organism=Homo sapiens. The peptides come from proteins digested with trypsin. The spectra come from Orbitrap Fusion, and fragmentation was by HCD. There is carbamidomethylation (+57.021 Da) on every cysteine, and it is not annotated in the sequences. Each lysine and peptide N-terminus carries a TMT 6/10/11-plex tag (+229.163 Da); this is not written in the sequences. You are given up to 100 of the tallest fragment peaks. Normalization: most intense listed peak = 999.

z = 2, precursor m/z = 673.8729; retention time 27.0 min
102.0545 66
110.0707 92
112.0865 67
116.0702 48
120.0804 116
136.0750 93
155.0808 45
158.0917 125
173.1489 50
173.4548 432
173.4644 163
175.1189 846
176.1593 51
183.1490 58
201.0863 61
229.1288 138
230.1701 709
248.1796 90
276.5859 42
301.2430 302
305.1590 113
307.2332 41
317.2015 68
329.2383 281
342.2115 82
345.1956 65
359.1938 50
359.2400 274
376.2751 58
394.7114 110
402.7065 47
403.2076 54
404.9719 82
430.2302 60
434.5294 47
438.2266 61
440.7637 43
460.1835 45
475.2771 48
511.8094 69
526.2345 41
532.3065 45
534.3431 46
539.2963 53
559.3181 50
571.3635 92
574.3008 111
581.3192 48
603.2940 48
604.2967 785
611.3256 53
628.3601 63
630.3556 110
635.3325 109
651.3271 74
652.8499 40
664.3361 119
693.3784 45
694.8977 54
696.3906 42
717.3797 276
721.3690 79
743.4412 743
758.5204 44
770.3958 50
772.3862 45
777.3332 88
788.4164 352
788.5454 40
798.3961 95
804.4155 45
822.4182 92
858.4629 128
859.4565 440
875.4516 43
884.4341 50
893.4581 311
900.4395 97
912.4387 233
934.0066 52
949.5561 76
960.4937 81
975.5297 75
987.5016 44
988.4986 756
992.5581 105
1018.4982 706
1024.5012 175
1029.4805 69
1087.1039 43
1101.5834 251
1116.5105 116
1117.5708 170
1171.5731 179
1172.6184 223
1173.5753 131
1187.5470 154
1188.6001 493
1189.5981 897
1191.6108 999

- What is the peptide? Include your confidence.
  VCDIAAELAR
Match confidence: almost certain

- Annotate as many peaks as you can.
  175.1189 (y1+) | 359.2400 (y3+) | 559.3181 (y5+) | 630.3556 (y6+) | 743.4412 (y7+) | 858.4629 (y8+) | 1018.4982 (y9+) | 329.2383 (b1+) | 604.2967 (b3+) | 717.3797 (b4+) | 788.4164 (b5+) | 859.4565 (b6+) | 988.4986 (b7+) | 1101.5834 (b8+) | 1172.6184 (b9+) | 158.0917 (y1-NH3+) | 229.1288 (y2-NH3+) | 342.2115 (y3-NH3+) | 301.2430 (a1+) | 201.0863 (internal-AE) | 460.1835 (internal-CDIA) | 102.0545 (Imm-E) | 112.0865 (Imm-R-NH3) | 230.1701 (whole tag)

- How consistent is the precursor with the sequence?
  The mass error is +6.4 ppm, as the calculated m/z is 673.8686.